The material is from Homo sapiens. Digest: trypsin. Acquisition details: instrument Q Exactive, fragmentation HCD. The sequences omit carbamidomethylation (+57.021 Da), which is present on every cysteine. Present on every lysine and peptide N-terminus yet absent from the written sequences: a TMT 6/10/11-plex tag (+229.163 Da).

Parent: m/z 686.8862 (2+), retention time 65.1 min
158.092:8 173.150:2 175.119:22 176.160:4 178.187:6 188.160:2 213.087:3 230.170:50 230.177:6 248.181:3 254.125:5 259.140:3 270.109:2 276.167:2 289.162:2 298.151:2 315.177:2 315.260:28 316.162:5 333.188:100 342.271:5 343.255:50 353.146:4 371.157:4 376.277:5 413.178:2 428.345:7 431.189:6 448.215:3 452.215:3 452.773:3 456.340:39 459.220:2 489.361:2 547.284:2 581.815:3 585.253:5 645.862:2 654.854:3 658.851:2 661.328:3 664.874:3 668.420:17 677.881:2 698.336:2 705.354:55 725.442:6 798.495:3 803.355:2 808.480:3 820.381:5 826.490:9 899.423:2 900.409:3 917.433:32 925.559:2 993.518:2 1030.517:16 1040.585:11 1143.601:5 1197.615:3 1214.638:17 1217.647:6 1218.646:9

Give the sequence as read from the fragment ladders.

The precursor's neutral mass is 1371.758 Da, given m/z 686.8862 and charge 2+.

y ions in order from the C-terminus, measured from water plus a proton (19.018):
y1 175.119: +156.101 = R
y2 276.167: +101.048 = T
y3 333.188: +57.021 = G
y4 448.215: +115.027 = D
y5 547.284: +99.069 = V
y7 705.354: +158.070 = possibly A + S, or G + T
y8 820.381: +115.027 = D
y9 917.433: +97.052 = P
y10 1030.517: +113.084 = L/I
Taking the last y ion from MH+ leaves 342.25 = L/I with the terminal +229.16

b series from the N-terminal end, starting value H+ (1.007):
b1 343.255: +342.248 = L/I with the terminal +229.16
b2 456.340: +113.085 = L/I
b4 668.420: +212.080 = possibly D + P
b5 725.442: +57.022 = G
b6 826.490: +101.048 = T
b7 925.559: +99.069 = V
b8 1040.585: +115.026 = D
From the final b ion to the full peptide (MH+, water subtracted): 314.17 = a stretch that the mass alone does not identify

ILPDGTVDGTR is the matched peptide, and its calculated mass is 1371.756 Da. Note that the steps do not separate L from I.

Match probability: 99%
Annotated peaks:
158.092: y1-NH3
175.119: y1
213.087: int. PD
230.170: intact tag
259.140: y2-NH3
270.109: int. PDG
276.167: y2
315.177: y3-H2O
315.260: a1
316.162: y3-NH3
333.188: y3
343.255: b1
371.157: int. PDGT
428.345: a2
431.189: y4-NH3
448.215: y4
456.340: b2
459.220: y9++
547.284: y5
585.253: int. PDGTVD
668.420: b4
677.881: precursor-H2O++
705.354: y7
725.442: b5
798.495: a6
803.355: y8-NH3
808.480: b6-H2O
820.381: y8
826.490: b6
899.423: y9-H2O
900.409: y9-NH3
917.433: y9
925.559: b7
1030.517: y10
1040.585: b8